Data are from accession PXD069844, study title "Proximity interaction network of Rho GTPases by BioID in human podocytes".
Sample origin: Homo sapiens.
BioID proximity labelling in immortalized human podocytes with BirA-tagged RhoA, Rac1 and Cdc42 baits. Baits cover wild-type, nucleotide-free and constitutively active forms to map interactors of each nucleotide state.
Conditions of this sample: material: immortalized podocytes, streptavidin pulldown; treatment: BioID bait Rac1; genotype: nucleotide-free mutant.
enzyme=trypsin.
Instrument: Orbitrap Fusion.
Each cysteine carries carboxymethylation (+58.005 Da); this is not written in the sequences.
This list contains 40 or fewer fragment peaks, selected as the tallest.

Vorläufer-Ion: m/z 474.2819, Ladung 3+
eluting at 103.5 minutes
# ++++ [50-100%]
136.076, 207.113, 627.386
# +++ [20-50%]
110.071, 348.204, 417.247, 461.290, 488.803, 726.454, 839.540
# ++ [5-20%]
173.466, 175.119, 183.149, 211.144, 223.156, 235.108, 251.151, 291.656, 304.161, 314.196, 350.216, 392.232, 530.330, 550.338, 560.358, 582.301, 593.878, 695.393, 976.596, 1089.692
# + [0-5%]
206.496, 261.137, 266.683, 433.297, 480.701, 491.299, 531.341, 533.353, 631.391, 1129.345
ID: YAPLHLVPLIER 99%
Mods: none | Calculated monoisotopic mass: 1419.8238 Da | Precursor mass error: +0.0 ppm | Matched intensity: 90% | Bond coverage: 10 of 11
Fragment matches:
y1 175.12
y2 304.16
y3 417.25
y4 530.33
y5 627.39
y5(2+) 314.20
y6 726.45
y7 839.54
y8 976.60
y8(2+) 488.80
y9 1089.69
y10(2+) 593.88
b2 235.11
b5 582.30
b5(2+) 291.66
b6 695.39
b6(2+) 348.20
b10-H2O(2+) 550.34
a2 207.11
internal PL-CO 183.15
internal PL 211.14
internal LH-CO 223.16
internal LH 251.15
internal PLHL 461.29
internal PLHLV 560.36
immonium H 110.07
immonium Y 136.08